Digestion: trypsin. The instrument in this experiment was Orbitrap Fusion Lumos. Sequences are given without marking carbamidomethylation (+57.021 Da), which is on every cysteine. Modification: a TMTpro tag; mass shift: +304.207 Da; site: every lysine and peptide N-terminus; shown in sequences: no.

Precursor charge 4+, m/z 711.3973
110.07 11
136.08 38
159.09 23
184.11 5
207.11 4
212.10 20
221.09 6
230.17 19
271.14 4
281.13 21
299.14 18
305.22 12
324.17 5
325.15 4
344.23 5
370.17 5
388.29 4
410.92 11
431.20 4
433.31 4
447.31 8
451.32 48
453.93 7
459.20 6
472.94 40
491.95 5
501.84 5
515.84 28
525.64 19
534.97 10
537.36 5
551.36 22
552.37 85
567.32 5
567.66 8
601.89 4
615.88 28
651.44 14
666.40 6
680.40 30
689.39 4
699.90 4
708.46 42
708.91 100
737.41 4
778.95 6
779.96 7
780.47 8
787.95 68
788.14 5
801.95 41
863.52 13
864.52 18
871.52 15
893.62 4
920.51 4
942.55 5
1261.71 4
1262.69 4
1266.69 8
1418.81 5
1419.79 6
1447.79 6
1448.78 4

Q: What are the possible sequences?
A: KGVHAEEGWPNSAYGVTK (confidence 0.99)

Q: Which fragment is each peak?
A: immonium H = 110.07 | immonium Y = 136.08 | immonium W = 159.09 | internal PN-CO = 184.11 | internal PN = 212.10 | internal YG = 221.09 | internal PNS-H2O = 281.13 | internal PNS = 299.14 | cleaved tag = 305.22 | b4+++ = 344.23 | internal PNSA = 370.17 | b6+++ = 410.92 | y1-H2O = 433.31 | b3++ = 447.31 | y1 = 451.32 | b7+++ = 453.93 | b8+++ = 472.94 | b4++ = 515.84 | b9+++ = 534.97 | b5++ = 551.36 | y2 = 552.37 | b10+++ = 567.32 | b10+++ iso1 = 567.66 | b6++ = 615.88 | y3 = 651.44 | b7++ = 680.40 | b8-H2O++ = 699.90 | y4 = 708.46 | b8++ = 708.91 | b9++ = 801.95 | y5 = 871.52 | b3 = 893.62

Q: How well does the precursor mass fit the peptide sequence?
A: Expected m/z 711.3972; deviation +0.2 ppm.

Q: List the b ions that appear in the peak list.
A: b3, b4, b5, b6, b7, b8, b9 and b10.

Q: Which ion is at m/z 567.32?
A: The peak at m/z 567.32 belongs to b10+++, i.e. the first 10 residues (KGVHAEEGWP), charge 3+.